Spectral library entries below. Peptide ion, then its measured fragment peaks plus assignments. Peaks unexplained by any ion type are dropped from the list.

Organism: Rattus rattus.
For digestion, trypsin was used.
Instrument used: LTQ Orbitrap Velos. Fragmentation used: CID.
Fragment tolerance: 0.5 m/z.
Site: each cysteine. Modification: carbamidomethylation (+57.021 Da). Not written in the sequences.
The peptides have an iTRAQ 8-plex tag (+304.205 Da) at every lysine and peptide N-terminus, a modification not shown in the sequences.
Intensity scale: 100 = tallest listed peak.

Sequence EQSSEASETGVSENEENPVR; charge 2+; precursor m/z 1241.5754
371.28 24 y3
434.23 11 b1
485.23 15 y4
562.34 14 b2
614.31 15 y5
837.55 9 a5
865.47 12 b5
918.57 22 b6-H2O
1056.53 69 y9-NH3
1073.46 47 y9
1074.64 13 y9 M+1
1134.41 14 b8-H2O
1152.57 52 b8
1172.50 21 y10
1212.60 18 y11-NH3
1310.64 10 b10
1330.73 100 y12
1331.86 19 y12 M+1
1381.70 29 a11
1528.74 21 y14-H2O
1546.76 91 y14
1547.86 38 y14 M+1
1617.70 3 y15
1625.71 6 b13
1746.65 45 y16
1833.83 39 y17
1834.96 23 y17 M+1
1998.05 12 b16
Est. probability: 0.99

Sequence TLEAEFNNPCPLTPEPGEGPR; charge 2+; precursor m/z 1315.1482
406.36 7 b1
519.37 11 b2
594.35 5 y6-H2O
595.48 6 y6-NH3
612.37 58 y6
613.37 19 y6 M+1
648.47 23 b3
719.60 9 b4
838.52 72 y8
839.60 24 y8 M+1
848.55 20 b5
849.60 9 b5 M+1
922.58 4 y9-NH3
939.60 23 y9
940.62 15 y9 M+1
967.64 4 a6
995.72 10 b6
1091.70 4 b7-H2O
1109.69 37 b7
1110.74 14 b7 M+1
1149.72 83 y11
1150.67 25 y11 M+1
1195.78 9 a8
1205.78 12 b8-H2O
1206.71 17 b8-NH3
1207.85 7 b8-NH3 M+1
1223.69 65 b8
1224.72 39 b8 M+1
1388.88 12 y13-H2O
1389.77 17 y13-NH3
1390.85 8 y13-NH3 M+1
1406.84 100 y13
1407.81 90 y13 M+1
1452.85 6 a10
1463.83 6 b10-NH3
1464.91 6 b10-NH3 M+1
1480.87 22 b10
1481.82 19 b10 M+1
1520.91 30 y14
1521.89 16 y14 M+1
1635.01 22 y15
1636.04 18 y15 M+1
1691.02 21 b12
1781.99 17 y16
1792.02 23 b13
1793.14 22 b13 M+1
1982.15 19 y18
1983.09 20 y18 M+1
Est. probability: 0.99

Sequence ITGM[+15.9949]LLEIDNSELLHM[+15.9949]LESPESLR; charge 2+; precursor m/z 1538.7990
601.41 23 y5
688.44 68 y6
689.48 12 y6 M+1
723.53 8 b4
817.48 11 y7
930.54 28 y8
949.72 8 b6
1077.63 11 y9
1078.67 32 b7
1079.74 10 b7 M+1
1191.72 17 b8
1214.64 21 y10
1215.64 12 y10 M+1
1288.76 7 b9-H2O
1306.72 49 b9
1307.71 23 b9 M+1
1327.76 12 y11
1440.75 14 y12
1441.67 7 y12 M+1
1507.85 100 b11
1636.77 10 b12
1637.76 10 b12 M+1
1656.82 8 y14
1657.84 7 y14 M+1
1749.93 14 b13
1750.94 12 b13 M+1
1752.91 9 y15-H2O
1770.86 81 y15
1771.88 60 y15 M+1
1862.98 24 b14
1864.15 9 b14 M+1
1886.05 19 y16
1887.09 17 y16 M+1
Est. probability: 0.99

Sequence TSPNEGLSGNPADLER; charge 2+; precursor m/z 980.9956
406.41 13 b1
417.29 61 y3
418.24 7 y3 M+1
465.32 4 a2
475.32 15 b2-H2O
493.30 17 b2
532.29 10 y4
682.44 4 y6-H2O
683.44 5 y6-NH3
700.41 52 y6
701.49 11 y6 M+1
704.52 7 b4
797.47 6 y7-NH3
814.48 7 y7
815.52 10 b5-H2O
833.50 28 b5
834.53 6 b5 M+1
854.41 4 y8-NH3
871.51 22 y8
958.58 19 y9
1003.55 20 b7
1004.65 5 b7 M+1
1071.58 10 y10
1072.64 14 b8-H2O
1090.55 6 b8
1091.75 4 b8 M+1
1128.63 64 y11
1129.61 31 y11 M+1
1147.65 4 b9
1239.67 8 y12-H2O
1243.70 5 b10-H2O
1244.66 6 b10-NH3
1257.60 13 y12
1258.73 5 y12 M+1
1261.63 38 b10
1262.64 20 b10 M+1
1354.72 5 y13-NH3
1371.70 7 y13
1372.66 4 y13 M+1
1451.77 9 y14-NH3
1468.69 100 y14
1469.69 56 y14 M+1
1526.85 14 b13-H2O
1527.81 9 b13-H2O M+1
1537.71 8 y15-H2O
1538.80 8 y15-NH3
1544.70 45 b13
1545.69 24 b13 M+1
1555.71 65 y15
1556.77 32 y15 M+1
1639.79 11 b14-H2O
1769.94 4 b15-NH3
1786.87 18 b15
1787.91 7 b15 M+1
Est. probability: 0.99